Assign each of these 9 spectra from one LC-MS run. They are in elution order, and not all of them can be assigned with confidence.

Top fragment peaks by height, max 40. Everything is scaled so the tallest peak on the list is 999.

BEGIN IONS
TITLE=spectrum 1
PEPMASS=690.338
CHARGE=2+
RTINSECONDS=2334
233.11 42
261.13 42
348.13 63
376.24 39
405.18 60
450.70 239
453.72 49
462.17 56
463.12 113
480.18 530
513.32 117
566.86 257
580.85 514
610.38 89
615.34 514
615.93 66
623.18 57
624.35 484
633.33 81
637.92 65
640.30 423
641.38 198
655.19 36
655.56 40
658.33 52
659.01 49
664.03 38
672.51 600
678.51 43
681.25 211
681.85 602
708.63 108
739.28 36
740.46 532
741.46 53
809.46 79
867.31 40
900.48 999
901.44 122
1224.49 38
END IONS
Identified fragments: 348.13 -> a1 | 376.24 -> b1 | 450.70 -> b5^2 | 462.17 -> y4-H2O | 463.12 -> y4-NH3 | 480.18 -> y4 | 513.32 -> b2 | 580.85 -> b7^2 | 623.18 -> y5-NH3 | 624.35 -> b3-NH3 or b8^2 | 640.30 -> y5 | 641.38 -> b3 | 681.25 -> prec-H2O^2 | 739.28 -> y6 | 740.46 -> b4 | 741.46 -> b4 13C | 867.31 -> y7 | 900.48 -> b5 | 901.44 -> b5 13C
Putative peptide: (tmtpro)-AHQVC(cam)PYSN (firm)
Mods: a TMTpro tag on the N-terminus and carbamidomethylation on C5 | Calculated mass: 1378.6624 Da | From protein: Organic hydroperoxide resistance protein (KY5_2484c, A0A291Q7C5) | Neutral mass: 1378.661 Da | Residues the ladder does not order: P6-Y7, S8-N9

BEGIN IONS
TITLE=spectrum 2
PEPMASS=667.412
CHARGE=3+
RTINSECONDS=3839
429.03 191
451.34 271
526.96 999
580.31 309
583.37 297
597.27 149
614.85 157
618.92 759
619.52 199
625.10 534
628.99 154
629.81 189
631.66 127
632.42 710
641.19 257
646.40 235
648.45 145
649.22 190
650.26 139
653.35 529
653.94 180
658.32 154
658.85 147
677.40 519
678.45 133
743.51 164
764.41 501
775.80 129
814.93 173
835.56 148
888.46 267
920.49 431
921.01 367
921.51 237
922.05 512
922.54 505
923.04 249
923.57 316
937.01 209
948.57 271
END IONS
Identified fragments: 451.34 -> y1 | 526.96 -> b4^2 | 580.31 -> y2 | 583.37 -> b5^2 | 618.92 -> b6^2 | 632.42 -> y9^2 | 653.35 -> b7-H2O^2 | 677.40 -> y3 | 678.45 -> y3 13C | 764.41 -> y4 | 835.56 -> y5 | 948.57 -> y6
Putative peptide: (tmtpro)-K(tmtpro)LSDLASPEK(tmtpro) (firm)
Mods: a TMTpro tag on the N-terminus, a TMTpro tag on K1 and a TMTpro tag on K10 | Calculated mass: 1999.2135 Da | From protein: serine-type D-Ala-D-Ala carboxypeptidase (KY5_3489c, A0A291QAI1) | Neutral mass: 1999.214 Da | Residues the ladder does not order: L2-D4

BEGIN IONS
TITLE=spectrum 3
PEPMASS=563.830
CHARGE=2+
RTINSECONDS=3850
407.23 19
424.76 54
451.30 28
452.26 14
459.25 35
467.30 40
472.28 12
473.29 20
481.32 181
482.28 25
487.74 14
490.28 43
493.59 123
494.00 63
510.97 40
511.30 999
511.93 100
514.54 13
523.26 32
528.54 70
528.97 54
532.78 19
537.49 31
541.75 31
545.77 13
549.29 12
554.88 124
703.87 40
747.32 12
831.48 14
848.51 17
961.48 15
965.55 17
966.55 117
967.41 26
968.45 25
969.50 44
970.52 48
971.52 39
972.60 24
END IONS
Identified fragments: 451.30 -> y4 | 481.32 -> b7^2 | 554.88 -> prec-H2O^2
Putative peptide: (tmtpro)-RGTGATLF (tentative)
Neutral mass: 1125.645 Da

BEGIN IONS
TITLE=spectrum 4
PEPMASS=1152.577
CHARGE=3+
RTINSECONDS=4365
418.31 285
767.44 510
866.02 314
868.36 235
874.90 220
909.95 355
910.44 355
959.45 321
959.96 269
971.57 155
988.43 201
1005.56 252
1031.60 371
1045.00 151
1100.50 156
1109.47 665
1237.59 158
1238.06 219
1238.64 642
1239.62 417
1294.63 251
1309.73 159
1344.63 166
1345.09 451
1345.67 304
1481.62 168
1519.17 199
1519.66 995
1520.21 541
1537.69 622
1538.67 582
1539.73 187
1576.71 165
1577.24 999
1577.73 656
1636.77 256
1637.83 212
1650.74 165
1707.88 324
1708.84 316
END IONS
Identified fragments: 418.31 -> b1 | 767.44 -> b4 | 868.36 -> y7 | 874.90 -> b14^2 | 909.95 -> b15^2 | 959.45 -> b16^2 | 988.43 -> b17^2 | 1045.00 -> y20^2 | 1100.50 -> b20-H2O^2 or y21-H2O^2 | 1238.06 -> b22^2 | 1238.64 -> y10 or b9 | 1294.63 -> b23^2 | 1309.73 -> y11 | 1345.09 -> y26^2 | 1481.62 -> y13 | 1519.66 -> y29^2 or b27^2 | 1538.67 -> y14 | 1539.73 -> y14 13C | 1577.24 -> b28^2
Putative peptide: (tmtpro)-LPHDGSIVDEHGSVAVGGN(deam)AEQISSYLDQR (tentative); alternatively (tmtpro)-LPHDGSIVDEHGSVAVGGNAEQISSYLDQR via the M+1 peak (tentative); alternatively (tmtpro)-LPHDGSIVDEHGSVAVGGNAEQ(deam)ISSYLDQR (speculative)
Either deamidation, or the instrument picked a heavier isotope.
From protein: Proteasome subunit alpha (prcA, A0A291Q4N4) | Neutral mass: 3454.709 Da

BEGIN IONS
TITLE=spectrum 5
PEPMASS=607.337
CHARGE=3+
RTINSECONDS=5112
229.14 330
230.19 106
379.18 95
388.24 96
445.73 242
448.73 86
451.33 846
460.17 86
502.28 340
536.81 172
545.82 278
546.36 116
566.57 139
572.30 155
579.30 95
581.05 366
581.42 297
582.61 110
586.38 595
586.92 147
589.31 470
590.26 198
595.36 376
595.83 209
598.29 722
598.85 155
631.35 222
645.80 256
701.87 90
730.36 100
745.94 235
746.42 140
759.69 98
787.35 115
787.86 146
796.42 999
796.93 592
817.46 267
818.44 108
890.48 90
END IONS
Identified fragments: 229.14 -> y2 | 502.28 -> b7^2 | 536.81 -> b8-H2O^2 | 545.82 -> b8^2 | 586.38 -> b9-H2O^2 or b3-NH3 | 595.36 -> b9^2 | 631.35 -> y6 | 645.80 -> b10^2 | 730.36 -> y7 | 745.94 -> b12^2 | 796.42 -> b13^2 | 817.46 -> y8 | 818.44 -> y8 13C | 890.48 -> b6
Putative peptide: (tmtpro)-LANTADLSVTEATPL (good)
Mods: a TMTpro tag on the N-terminus | Calculated mass: 1818.9899 Da | From protein: Tricorn protease homolog (KY5_2665c, A0A291Q885) | Neutral mass: 1818.989 Da | Residues the ladder does not order: L1-D6, E11-A12, P14-L15

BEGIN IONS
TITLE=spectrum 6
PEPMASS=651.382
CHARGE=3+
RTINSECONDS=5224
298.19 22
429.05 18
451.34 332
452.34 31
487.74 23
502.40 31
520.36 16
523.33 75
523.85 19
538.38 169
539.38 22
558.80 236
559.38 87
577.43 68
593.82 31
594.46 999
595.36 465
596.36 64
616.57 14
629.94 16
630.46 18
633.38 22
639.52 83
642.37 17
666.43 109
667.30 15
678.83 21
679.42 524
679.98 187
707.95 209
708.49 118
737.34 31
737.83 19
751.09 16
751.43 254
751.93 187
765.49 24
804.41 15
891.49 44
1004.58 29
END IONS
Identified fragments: 298.19 -> y3^2 | 451.34 -> y1 | 452.34 -> y1 13C | 523.33 -> b7^2 | 538.38 -> y2 | 558.80 -> b8^2 | 577.43 -> y3-H2O | 594.46 -> b9^2 | 595.36 -> y3 | 596.36 -> y3 13C | 666.43 -> y4 | 667.30 -> y4 13C | 679.42 -> b11^2 | 707.95 -> b12^2 | 765.49 -> y5
Putative peptide: (tmtpro)-EIAEQVAAAVAGSK(tmtpro) (good)
Mods: a TMTpro tag on the N-terminus and a TMTpro tag on K14 | Calculated mass: 1951.1235 Da | From protein: UDP-glucose 4-epimerase (KY5_0153c, A0A291Q0G1) | Neutral mass: 1951.124 Da | Residues the ladder does not order: E1-A7

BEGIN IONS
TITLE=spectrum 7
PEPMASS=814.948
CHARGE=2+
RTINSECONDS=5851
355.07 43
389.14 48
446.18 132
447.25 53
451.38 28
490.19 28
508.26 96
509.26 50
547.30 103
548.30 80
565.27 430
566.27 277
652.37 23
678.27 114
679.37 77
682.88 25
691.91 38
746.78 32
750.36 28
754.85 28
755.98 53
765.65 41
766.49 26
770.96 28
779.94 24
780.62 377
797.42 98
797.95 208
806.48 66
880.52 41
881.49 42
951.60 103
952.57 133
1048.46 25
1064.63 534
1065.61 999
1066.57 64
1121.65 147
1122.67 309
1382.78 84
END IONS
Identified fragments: 490.19 -> y4-H2O | 508.26 -> y4 | 547.30 -> y5-H2O | 565.27 -> y5 | 652.37 -> b3 | 678.27 -> y6 | 765.65 -> b4 | 766.49 -> b4 13C | 880.52 -> b5 | 951.60 -> b6 | 1064.63 -> b7 | 1121.65 -> b8
Putative peptide: (tmtpro)-FTVLDAIGPYQT (firm)
Mods: a TMTpro tag on the N-terminus | Calculated mass: 1627.8782 Da | From protein: ThiJ/PfpI family protein (KY5_7117, A0A291QL09) | Neutral mass: 1627.881 Da | Residues the ladder does not order: F1-V3, P9-T12

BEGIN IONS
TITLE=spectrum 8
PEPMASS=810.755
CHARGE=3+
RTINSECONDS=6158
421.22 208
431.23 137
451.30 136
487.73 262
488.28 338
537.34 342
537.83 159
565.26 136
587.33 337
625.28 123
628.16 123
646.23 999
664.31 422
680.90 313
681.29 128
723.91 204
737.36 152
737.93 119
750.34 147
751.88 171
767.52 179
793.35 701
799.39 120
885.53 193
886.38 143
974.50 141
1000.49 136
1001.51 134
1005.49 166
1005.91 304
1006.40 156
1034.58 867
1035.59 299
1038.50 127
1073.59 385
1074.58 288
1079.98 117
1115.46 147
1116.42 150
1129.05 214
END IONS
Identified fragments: 421.22 -> y3 | 537.34 -> b7^2 | 625.28 -> y5 | 885.53 -> y7 | 974.50 -> b6 | 1000.49 -> y8 | 1005.91 -> b15^2 | 1073.59 -> b7 | 1074.58 -> b7 13C | 1115.46 -> y9 | 1129.05 -> b17^2
Putative peptide: (tmtpro)-AQEDLLVLEDDPYGFFVR (good)
Mods: a TMTpro tag on the N-terminus | Calculated mass: 2429.2439 Da | From protein: Putative aminotransferase (KY5_6710c, A0A291QJI4) | Neutral mass: 2429.243 Da | Residues the ladder does not order: A1-L6, L8-E9, P12-Y13, G14-F15, F16-V17

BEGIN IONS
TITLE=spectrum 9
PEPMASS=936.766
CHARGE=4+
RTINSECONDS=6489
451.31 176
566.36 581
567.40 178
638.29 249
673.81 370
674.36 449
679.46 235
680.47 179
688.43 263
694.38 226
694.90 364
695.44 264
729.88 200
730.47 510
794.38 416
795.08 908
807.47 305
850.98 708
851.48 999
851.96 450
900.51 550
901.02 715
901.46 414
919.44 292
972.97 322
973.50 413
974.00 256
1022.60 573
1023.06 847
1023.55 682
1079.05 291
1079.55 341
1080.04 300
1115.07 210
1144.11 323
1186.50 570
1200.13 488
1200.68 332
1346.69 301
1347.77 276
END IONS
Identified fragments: 451.31 -> y1 | 566.36 -> y2 | 567.40 -> y2 13C | 638.29 -> b10^2 | 673.81 -> y9^2 | 679.46 -> y3 | 730.47 -> y10^2 or b12^2 | 807.47 -> y4 | 901.02 -> b15^2 | 972.97 -> y15^2 | 1079.55 -> b18^2 | 1115.07 -> b19^2 | 1200.13 -> b21^2 | 1346.69 -> y9 | 1347.77 -> y9 13C
Putative peptide: (tmtpro)-AATQ(deam)EEIVAGLAEIVNEIAGIPVEDVQLDK(tmtpro) (tentative); alternatively (tmtpro)-AATQEEIVAGLAEIVN(deam)EIAGIPVEDVQLDK(tmtpro) (speculative); alternatively (tmtpro)-AATQEEIVAGLAEIVNEIAGIPVEDVQ(deam)LDK(tmtpro) (speculative)
The site of the modification is ambiguous.
Neutral mass: 3743.035 Da

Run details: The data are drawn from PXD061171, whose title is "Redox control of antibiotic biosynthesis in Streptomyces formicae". Sample source (organism): Streptomyces formicae. Sample conditions: material: whole-cell biomass; medium: SFM agar; time: 5 days growth. Peptides were generated by digestion with trypsin. Measured on Orbitrap Eclipse (CID). Low-resolution MS/MS; allow 0.5 m/z on fragment masses.